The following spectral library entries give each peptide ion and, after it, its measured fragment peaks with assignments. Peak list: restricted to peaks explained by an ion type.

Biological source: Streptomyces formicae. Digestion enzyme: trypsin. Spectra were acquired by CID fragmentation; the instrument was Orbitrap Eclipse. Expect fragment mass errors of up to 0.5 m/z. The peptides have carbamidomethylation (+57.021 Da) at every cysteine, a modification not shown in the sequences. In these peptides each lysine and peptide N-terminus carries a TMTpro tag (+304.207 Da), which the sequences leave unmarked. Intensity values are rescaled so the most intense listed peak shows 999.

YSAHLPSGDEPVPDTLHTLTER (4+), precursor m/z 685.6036
(932.94,999) [y17^2]
(382.24,701) [b4^2]
(438.77,447) [b5^2]
(622.40,392) [y17^3]
(591.81,298) [y10^2]
(626.34,263) [b3]
(876.47,253) [b5]
(779.43,245) [b12^2]
(763.43,186) [b4]
(660.07,184) [y18^3]
(616.82,147) [b9^2]
(1182.60,128) [y10]
(877.43,103) [b5+i]
(756.39,100) [y6]
(1183.64,86) [y10+i]
(627.40,70) [b3+i]
(619.34,67) [y5]
(764.34,46) [b4+i]
(840.37,34) [y15^2]
(1378.71,32) [y12]
(988.97,31) [y18^2]
(1379.72,31) [y12+i]
(608.31,29) [b3-18]
(992.47,28) [b16^2]
(518.24,24) [y4]
(405.21,24) [y3]
(757.38,23) [y6+i]
(555.33,22) [b2]
(869.44,20) [y7]
Conf.: secure

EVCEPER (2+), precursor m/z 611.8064
(602.89,999) [precursor-18^2]
(822.43,555) [b4]
(401.22,335) [y3]
(1048.51,214) [b6]
(789.34,118) [y6]
(434.24,91) [b1]
(384.22,81) [y3-17]
(533.32,77) [b2]
(693.44,65) [b3]
(823.30,47) [b4+i]
(175.08,36) [y1]
(690.28,33) [y5]
(1049.52,27) [b6+i]
(383.25,20) [y3-18]
(406.24,20) [a1]
Conf.: probable

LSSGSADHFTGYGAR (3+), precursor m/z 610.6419
(530.31,999) [b8^2]
(922.47,884) [b7]
(771.35,867) [y7]
(624.30,848) [y6]
(604.67,839) [precursor-18^3]
(454.70,544) [y8^2]
(523.27,361) [y5]
(923.48,286) [b7+i]
(736.43,268) [b5]
(772.37,234) [y7+i]
(603.79,181) [b9^2]
(625.26,175) [y6+i]
(654.24,169) [b10^2 or y13-18^2]
(512.25,166) [y9^2]
(807.47,157) [b6]
(594.80,143) [b9-18^2]
(908.43,136) [y8]
(764.28,117) [b12^2]
(737.26,115) [b5+i]
(828.36,105) [b14^2]
(547.72,85) [y10^2]
(418.26,83) [b1]
(466.26,71) [y4]
(1023.43,66) [y9]
(285.14,57) [y3-18]
(303.15,48) [y3]
Conf.: secure

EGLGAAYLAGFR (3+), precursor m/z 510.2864
(379.21,999) [y3]
(540.37,624) [b8^2]
(450.26,591) [y4]
(575.70,578) [b9^2]
(483.79,512) [b7^2]
(402.22,345) [b6^2]
(563.30,338) [y5]
(380.19,305) [y3+i]
(322.13,275) [y2]
(726.39,237) [y6]
(732.37,153) [b5]
(803.33,142) [b6]
(677.88,68) [b11^2]
(661.40,66) [b4]
(797.41,55) [y7]
(548.34,50) [y11^2]
(175.08,40) [y1]
Conf.: secure